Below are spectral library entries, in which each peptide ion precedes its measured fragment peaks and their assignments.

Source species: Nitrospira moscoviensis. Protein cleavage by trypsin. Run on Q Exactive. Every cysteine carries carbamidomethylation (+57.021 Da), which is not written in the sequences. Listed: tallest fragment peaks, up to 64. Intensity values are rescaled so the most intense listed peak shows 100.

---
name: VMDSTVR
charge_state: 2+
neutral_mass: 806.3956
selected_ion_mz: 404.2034
mz: [69.070, 70.066, 72.081, 72.483, 72.514, 72.519, 72.524, 72.527, 72.530, 74.061, 78.708, 84.045, 84.081, 86.097, 96.940, 104.053, 110.071, 110.096, 111.117, 115.087, 116.071, 117.588, 120.081, 129.102, 130.086, 130.978, 136.076, 143.118, 147.112, 155.117, 166.755, 167.055, 175.118, 185.080, 203.120, 205.118, 217.925, 223.063, 225.042, 227.038, 231.115, 239.093, 241.091, 244.162, 245.047, 248.033, 257.161, 266.044, 274.186, 288.025, 296.106, 299.061, 300.060, 301.031, 301.129, 315.112, 352.139, 369.066, 389.845, 462.264, 524.321, 577.292, 708.331, 836.178]
y: [18, 12, 100, 2, 4, 7, 7, 3, 4, 6, 3, 11, 11, 10, 3, 14, 8, 5, 25, 3, 4, 3, 3, 9, 5, 3, 4, 3, 8, 64, 3, 4, 22, 4, 38, 3, 3, 14, 12, 8, 5, 5, 7, 6, 3, 21, 7, 6, 3, 3, 3, 14, 4, 3, 3, 3, 5, 3, 4, 22, 3, 40, 13, 4]
assignment: [null, null, "Imm-V", null, null, null, null, null, null, "Imm-T", null, null, null, null, null, "Imm-M", null, null, null, null, null, null, null, null, null, null, null, null, null, null, null, null, "y1", null, "a2", null, null, null, null, null, "b2", null, null, null, null, null, "y2-NH3", null, "y2", null, null, null, null, null, null, null, null, null, null, "y4", null, "y5", "y6", null]
How sure: almost certain

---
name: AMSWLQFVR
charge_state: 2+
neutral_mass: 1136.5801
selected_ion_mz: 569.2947
mz: [84.045, 84.081, 86.097, 89.060, 92.905, 96.049, 101.071, 102.055, 104.053, 110.071, 120.080, 127.086, 127.093, 129.065, 129.102, 130.064, 136.075, 143.118, 147.113, 158.092, 159.091, 167.093, 175.089, 175.119, 195.087, 203.084, 223.155, 225.099, 233.164, 242.149, 246.122, 251.149, 274.117, 274.894, 290.115, 298.131, 301.030, 308.116, 308.171, 326.127, 328.125, 336.173, 362.180, 389.210, 404.229, 411.214, 437.219, 439.207, 455.164, 465.209, 549.310, 551.244, 662.391, 724.847, 739.964, 848.460, 935.502]
y: [8, 17, 100, 6, 5, 4, 6, 9, 10, 71, 52, 44, 4, 4, 16, 8, 5, 10, 8, 6, 17, 4, 36, 22, 14, 14, 9, 4, 6, 9, 11, 8, 10, 4, 6, 6, 4, 10, 6, 70, 6, 4, 10, 5, 5, 13, 5, 9, 6, 5, 18, 5, 18, 5, 5, 5, 29]
assignment: ["Imm-Q-NH3", null, "Imm-L/I", null, null, null, "Imm-Q", null, "Imm-M", null, "Imm-F", null, null, null, null, null, null, null, null, "y1-NH3", "Imm-W", null, "a2", "y1", null, "b2", null, null, null, "internal LQ", "internal SW-CO", null, "internal SW", null, "b3", null, null, null, null, null, null, null, null, null, "y3-NH3", null, null, null, null, null, "y4", null, "y5", null, null, "y6", "y7"]
How sure: almost certain